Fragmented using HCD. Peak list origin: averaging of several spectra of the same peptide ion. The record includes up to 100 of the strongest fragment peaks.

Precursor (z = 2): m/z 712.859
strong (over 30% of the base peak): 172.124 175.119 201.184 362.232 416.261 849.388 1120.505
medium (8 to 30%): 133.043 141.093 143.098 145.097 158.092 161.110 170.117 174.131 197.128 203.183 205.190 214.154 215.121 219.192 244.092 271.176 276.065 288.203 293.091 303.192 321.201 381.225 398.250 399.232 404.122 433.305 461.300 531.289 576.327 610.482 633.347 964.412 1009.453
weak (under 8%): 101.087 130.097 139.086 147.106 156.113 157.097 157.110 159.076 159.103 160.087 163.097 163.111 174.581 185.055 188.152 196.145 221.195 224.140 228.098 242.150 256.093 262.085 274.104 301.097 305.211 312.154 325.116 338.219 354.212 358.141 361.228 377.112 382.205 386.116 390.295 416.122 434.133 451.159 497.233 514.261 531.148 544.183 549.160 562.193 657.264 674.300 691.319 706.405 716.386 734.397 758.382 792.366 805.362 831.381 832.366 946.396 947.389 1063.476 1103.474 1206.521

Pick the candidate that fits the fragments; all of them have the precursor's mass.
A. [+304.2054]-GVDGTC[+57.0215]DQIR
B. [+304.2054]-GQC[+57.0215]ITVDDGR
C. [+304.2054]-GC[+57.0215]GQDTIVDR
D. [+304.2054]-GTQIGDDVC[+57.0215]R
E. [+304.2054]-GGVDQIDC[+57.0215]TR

Choice A ([+304.2054]-GVDGTC[+57.0215]DQIR).

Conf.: 0.99
Peak assignments: y1 = 175.119; y2 = 288.203; y3 = 416.261; y4 = 531.289; y5 = 691.319; y6 = 792.366; y7 = 849.388; y8 = 964.412; y9 = 1063.476; b1 = 362.232; b2 = 461.300; b3 = 576.327; b4 = 633.347; b5 = 734.397; b7 = 1009.453; y1-H2O = 157.110; y1-NH3 = 158.092; y2-NH3 = 271.176; y3-H2O = 398.250; y3-NH3 = 399.232; y4-NH3 = 514.261; y5-NH3 = 674.300; y7-H2O = 831.381; y7-NH3 = 832.366; y8-H2O = 946.396; y8-NH3 = 947.389; b5-H2O = 716.386; a2 = 433.305; a5 = 706.405; GT internal = 159.076; QI-CO internal = 214.154; QI internal = 242.150; DQ internal = 244.092; DGT-H2O internal = 256.093; TC[+57.0215] internal = 262.085; DGT internal = 274.104; C[+57.0215]D internal = 276.065; TC[+57.0215]D internal = 377.112; C[+57.0215]DQ internal = 404.122; DGTC[+57.0215] internal = 434.133; immonium C(cam) = 133.043; intact tag = 305.211